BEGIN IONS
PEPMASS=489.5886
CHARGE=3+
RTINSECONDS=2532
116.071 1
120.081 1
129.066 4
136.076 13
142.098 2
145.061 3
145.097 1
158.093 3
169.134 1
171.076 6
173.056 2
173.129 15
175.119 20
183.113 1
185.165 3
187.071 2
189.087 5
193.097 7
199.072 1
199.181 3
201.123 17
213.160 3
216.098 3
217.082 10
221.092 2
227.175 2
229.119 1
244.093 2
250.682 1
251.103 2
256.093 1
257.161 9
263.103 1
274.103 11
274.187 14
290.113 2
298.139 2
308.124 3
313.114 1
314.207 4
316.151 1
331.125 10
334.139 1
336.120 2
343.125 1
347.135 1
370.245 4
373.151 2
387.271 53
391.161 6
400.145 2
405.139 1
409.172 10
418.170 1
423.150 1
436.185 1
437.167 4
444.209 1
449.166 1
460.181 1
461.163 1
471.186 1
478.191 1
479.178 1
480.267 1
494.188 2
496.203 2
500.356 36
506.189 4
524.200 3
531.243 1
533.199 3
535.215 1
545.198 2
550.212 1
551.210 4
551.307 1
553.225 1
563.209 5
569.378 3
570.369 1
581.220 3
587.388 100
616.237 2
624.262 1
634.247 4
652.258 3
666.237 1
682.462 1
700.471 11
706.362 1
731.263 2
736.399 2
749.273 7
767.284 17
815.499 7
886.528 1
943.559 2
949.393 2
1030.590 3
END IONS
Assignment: TDGYSGADISIIVR (prob. 99%)
Modified residues: none
Calculated monoisotopic mass: 1465.7413 Da
Precursor error: +1.8 ppm
Backbone bonds with an ion: 12 of 13
Organism: Homo sapiens
Observed mass: 1465.744 Da
Order not shown by the fragments: T1-D2
Peaks accounted for: 129.066 int. GA, 136.076 Y immonium, 145.061 int. SG, 158.093 y1-NH3, 173.056 int. DG, 173.129 int. IS-CO, 175.119 y1, 183.113 int. IS-H2O, 185.165 int. IV-CO, 187.071 int. AD, 189.087 a2, 193.097 int. GY-CO, 199.072 b2-H2O, 199.181 int. II-CO, 201.123 int. IS, 213.160 int. IV, 216.098 int. SGA, 217.082 b2, 221.092 int. GY, 227.175 int. II, 229.119 int. DI, 244.093 int. GAD, 250.682 y4++, 251.103 int. YS, 256.093 b3-H2O, 257.161 y2-NH3, 274.103 b3, 274.187 y2, 290.113 int. GYS-H2O, 298.139 int. DIS-H2O, 308.124 int. GYS, 314.207 int. ISI, 316.151 int. DIS, 331.125 int. SGAD, 336.120 int. DGY, 370.245 y3-NH3, 387.271 y3, 409.172 a4, 423.150 int. DGYS, 437.167 b4, 496.203 a5, 500.356 y4, 506.189 b5-H2O, 524.200 b5, 553.225 a6, 563.209 b6-H2O, 569.378 y5-H2O, 581.220 b6, 587.388 y5, 624.262 a7, 634.247 b7-H2O, 652.258 b7, 682.462 y6-H2O, 700.471 y6, 749.273 b8-H2O, 767.284 b8, 815.499 y7, 886.528 y8, 943.559 y9, 949.393 b10-H2O, 1030.590 y10

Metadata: Sample species: Homo sapiens. Digestion: trypsin. MS/MS fragmentation: HCD.